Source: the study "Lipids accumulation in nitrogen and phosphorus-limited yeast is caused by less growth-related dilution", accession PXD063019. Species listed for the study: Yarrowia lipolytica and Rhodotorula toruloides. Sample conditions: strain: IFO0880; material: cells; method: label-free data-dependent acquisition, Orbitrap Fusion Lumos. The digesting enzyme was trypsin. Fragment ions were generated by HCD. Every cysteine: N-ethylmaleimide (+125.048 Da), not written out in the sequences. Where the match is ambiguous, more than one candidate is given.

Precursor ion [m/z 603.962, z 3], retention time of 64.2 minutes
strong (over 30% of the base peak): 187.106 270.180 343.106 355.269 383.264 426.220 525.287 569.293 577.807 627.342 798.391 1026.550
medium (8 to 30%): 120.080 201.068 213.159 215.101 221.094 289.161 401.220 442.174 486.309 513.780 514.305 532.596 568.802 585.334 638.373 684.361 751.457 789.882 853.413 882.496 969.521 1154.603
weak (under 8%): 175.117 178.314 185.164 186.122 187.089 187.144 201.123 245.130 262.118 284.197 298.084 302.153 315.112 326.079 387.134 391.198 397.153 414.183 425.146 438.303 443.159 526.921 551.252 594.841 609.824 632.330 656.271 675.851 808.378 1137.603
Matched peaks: y(1) (175.117) | y(2) (289.161) | y(3) (426.220) | y(4) (525.287) | y(5) (638.373) | y(6) (751.457) | y(7) (882.496) | y(8) (969.521) | y(9) (1026.550) | y(9)^2 (513.780) | y(10) (1154.603) | y(10)^2 (577.807) | y(11)^2 (627.342) | y(12)^2 (684.361) | y(13)^2 (798.391) | y(13)^3 (532.596) | b(2) (215.101) | b(3) (443.159) | b(5) (656.271) | y(10)-H2O^2 (568.802) | y(10)-NH3^2 (569.293) | y(12)-NH3^2 (675.851) | y(13)-NH3^2 (789.882) | b(3)-H2O (425.146) | a(2) (187.106) | LV-CO internal (185.164) | LV internal (213.159) | ML internal (245.130) | CN-CO internal (315.112) | CN internal (343.106) | VCN internal (442.174)
Top hit: DVCNVQGSMLLVHNR 99%
PTMs: only the fixed ones | Share of listed intensity explained: 67% | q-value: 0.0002 | Precursor neutral mass: 1808.864 Da | Order not shown by the fragments: D1-V2